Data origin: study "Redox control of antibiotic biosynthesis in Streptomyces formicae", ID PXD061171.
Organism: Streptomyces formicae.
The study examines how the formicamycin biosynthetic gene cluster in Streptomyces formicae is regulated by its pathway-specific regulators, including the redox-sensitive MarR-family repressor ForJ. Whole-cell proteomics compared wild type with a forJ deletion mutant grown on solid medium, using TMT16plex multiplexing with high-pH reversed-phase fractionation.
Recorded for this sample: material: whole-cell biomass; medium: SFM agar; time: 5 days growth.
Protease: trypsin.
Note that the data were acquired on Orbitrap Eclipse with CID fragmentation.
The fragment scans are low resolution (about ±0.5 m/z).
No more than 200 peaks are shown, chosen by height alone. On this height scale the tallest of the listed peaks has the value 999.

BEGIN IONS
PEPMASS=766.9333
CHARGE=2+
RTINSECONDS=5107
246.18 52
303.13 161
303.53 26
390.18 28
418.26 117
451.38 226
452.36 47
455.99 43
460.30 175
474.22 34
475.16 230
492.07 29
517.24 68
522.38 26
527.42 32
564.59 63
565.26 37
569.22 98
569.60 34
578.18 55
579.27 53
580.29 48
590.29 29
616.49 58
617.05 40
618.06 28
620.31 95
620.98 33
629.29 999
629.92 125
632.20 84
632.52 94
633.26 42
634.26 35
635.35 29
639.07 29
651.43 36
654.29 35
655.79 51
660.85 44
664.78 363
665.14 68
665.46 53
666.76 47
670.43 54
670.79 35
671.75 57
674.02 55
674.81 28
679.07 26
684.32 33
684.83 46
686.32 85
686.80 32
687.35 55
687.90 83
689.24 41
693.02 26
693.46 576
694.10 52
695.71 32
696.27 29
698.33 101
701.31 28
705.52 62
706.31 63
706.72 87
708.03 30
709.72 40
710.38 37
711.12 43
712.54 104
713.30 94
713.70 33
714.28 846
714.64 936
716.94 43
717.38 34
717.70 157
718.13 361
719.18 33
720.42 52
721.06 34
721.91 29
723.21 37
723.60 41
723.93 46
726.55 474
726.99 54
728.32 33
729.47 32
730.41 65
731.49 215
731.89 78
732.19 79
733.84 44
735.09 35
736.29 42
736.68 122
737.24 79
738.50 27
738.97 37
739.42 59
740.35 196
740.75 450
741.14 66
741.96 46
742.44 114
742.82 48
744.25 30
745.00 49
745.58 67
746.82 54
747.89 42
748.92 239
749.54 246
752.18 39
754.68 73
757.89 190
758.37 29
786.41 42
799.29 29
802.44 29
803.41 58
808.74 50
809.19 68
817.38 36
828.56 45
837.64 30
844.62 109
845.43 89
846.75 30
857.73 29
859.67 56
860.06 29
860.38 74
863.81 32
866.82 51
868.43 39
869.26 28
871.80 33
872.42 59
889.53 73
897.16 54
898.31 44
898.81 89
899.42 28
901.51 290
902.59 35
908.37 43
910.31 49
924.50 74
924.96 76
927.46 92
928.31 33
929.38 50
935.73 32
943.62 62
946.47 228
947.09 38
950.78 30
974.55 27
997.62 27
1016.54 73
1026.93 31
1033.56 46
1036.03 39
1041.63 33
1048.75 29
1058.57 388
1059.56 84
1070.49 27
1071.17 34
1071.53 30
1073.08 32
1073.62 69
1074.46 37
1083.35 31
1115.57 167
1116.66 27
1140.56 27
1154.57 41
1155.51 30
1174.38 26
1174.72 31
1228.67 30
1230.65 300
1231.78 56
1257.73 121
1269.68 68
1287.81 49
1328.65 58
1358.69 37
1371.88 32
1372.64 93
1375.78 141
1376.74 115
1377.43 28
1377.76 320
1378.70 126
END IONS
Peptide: [TMTpro]-LVDVLVDGDGAR - 0.99
Calculated monoisotopic mass: 1531.8531 Da; Error: -0.7 ppm; Protein: enoyl-CoA hydratase (KY5_5065, A0A291QF48); Protein positions: 183-194; Protein's organism: Streptomyces formicae; Precursor neutral mass: 1531.852 Da; Peptide ends: one end was not made by the enzyme; Order not fixed by the main ion series: G8-D9
Identified fragments: 246.18 y2 | 303.13 y3 | 418.26 b1 or y4 | 451.38 y9^2 | 475.16 y5 | 517.24 b2 | 590.29 y6 | 632.20 b3 | 689.24 y7 | 731.49 b4 | 757.89 precursor-H2O^2 | 802.44 y8 | 844.62 b5 | 901.51 y9 | 902.59 y9+i | 943.62 b6 | 1016.54 y10 | 1058.57 b7 | 1059.56 b7+i | 1115.57 y11 | 1116.66 y11+i | 1230.65 b9 | 1231.78 b9+i | 1269.68 b10-H2O | 1358.69 b11